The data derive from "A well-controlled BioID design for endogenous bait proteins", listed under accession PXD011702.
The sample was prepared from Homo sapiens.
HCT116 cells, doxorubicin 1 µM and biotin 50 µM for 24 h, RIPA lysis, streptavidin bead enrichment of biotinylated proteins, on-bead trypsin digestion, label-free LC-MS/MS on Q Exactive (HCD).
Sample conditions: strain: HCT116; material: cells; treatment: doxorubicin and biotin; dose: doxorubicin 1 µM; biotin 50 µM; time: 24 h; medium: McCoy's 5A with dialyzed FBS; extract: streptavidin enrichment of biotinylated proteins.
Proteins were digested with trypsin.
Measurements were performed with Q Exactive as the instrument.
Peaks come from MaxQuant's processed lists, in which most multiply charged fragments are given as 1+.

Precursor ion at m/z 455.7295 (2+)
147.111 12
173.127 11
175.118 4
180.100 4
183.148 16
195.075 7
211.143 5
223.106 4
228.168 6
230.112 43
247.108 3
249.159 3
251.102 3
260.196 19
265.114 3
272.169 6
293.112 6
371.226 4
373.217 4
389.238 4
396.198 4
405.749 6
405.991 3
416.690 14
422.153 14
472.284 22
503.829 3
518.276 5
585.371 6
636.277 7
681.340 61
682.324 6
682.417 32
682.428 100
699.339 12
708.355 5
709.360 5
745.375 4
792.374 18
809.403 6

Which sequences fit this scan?
TQYEELK
ID confidence: 0.99
Other contenders: none

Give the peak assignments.
y1 147.11; y2 260.20; y3 389.24; y4 518.28; y5 681.34; y6 809.40; b2 230.11; y3-H2O 371.23; y6-NH3 792.37; y6-H2O++ 396.20; YEE internal 422.15

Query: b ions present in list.
b2.

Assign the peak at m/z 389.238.
That's y3 at m/z 389.238, in other words the last 3 residues (ELK), charge 1+.

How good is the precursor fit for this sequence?
By calculation the m/z is 455.7295, which means an error of +0.1 ppm.